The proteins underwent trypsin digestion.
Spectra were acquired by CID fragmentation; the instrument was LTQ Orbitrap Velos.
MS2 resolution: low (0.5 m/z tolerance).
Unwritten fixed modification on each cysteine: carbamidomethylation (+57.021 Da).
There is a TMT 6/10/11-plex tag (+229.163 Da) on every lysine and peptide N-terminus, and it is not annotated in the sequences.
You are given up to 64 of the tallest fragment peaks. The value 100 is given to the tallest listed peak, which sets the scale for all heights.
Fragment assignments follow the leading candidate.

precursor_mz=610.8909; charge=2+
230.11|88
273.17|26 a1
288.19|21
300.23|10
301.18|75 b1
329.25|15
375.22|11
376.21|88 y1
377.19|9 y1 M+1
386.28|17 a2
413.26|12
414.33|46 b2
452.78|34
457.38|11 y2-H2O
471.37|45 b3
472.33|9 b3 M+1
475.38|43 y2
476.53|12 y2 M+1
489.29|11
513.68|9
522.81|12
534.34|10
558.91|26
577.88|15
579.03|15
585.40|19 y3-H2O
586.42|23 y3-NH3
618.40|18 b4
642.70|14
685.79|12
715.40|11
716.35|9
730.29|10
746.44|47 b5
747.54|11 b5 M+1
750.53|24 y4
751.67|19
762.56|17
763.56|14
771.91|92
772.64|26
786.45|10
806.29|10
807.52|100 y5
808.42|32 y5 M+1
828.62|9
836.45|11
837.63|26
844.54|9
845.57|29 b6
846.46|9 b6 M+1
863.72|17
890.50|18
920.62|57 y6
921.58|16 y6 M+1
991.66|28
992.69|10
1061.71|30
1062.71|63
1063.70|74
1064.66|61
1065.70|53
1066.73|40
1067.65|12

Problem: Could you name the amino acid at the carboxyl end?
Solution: Lysine (K).

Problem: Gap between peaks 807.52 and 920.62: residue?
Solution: That is a gap of 113.10, so it matches leucine or isoleucine (L/I) (residue mass 113.08).

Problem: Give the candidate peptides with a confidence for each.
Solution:
1. ALGFQVK (prob. 0.99)

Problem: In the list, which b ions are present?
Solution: b1, b2, b3, b4, b5 and b6.

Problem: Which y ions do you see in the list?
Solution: y1, y2, y4, y5 and y6.

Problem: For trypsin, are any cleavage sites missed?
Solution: It has none.